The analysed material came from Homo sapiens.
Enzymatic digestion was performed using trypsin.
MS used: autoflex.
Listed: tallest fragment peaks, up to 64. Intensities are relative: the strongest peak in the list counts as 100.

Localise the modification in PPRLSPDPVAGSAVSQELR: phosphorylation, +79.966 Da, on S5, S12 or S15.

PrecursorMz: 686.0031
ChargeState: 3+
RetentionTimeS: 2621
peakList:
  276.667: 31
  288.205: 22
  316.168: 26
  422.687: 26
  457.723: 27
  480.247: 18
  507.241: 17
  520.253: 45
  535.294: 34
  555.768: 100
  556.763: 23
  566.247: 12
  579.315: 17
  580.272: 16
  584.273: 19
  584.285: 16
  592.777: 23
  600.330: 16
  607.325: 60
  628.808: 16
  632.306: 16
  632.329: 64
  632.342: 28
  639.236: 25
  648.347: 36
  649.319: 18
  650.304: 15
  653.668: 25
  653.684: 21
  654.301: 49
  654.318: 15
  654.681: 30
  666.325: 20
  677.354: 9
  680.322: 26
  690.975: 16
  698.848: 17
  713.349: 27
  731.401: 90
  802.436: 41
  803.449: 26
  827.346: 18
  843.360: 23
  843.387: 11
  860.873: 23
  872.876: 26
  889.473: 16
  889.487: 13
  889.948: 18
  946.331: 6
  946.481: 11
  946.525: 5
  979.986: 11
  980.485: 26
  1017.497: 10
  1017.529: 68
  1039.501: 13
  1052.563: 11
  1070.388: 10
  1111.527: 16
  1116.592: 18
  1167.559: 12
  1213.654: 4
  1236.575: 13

Site: S5. Peptide: PPRLS(ph)PDPVAGSAVSQELR. Checked against b10²⁺ at 555.768, y12²⁺ at 607.325 and y10 at 1017.529: S5 fits, no fit for S12. b10²⁺ at 555.768, y6 at 731.401 and y10 at 1017.529 can be matched with the modification on S5, but not with it on S15.

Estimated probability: 98%
Peak annotations:
288.205,y2 +LR
632.342,y5 +SQE
731.401,y6 +V
802.436,y7 +A
889.473,y8 +S
946.481,y9 +G
1017.529,y10 +A
1116.592,y11 +V
1213.654,y12 +P
607.325,y12²⁺
979.986,y18²⁺
843.387,b7
1039.501,b9 +PV
520.253,b9²⁺
555.768,b10²⁺ +A
1167.559,b11 +G
584.285,b11²⁺
535.294,b11-H3PO4²⁺
1236.575,b12-H2O
654.318,b13-H2O²⁺
480.247,internal PDPVA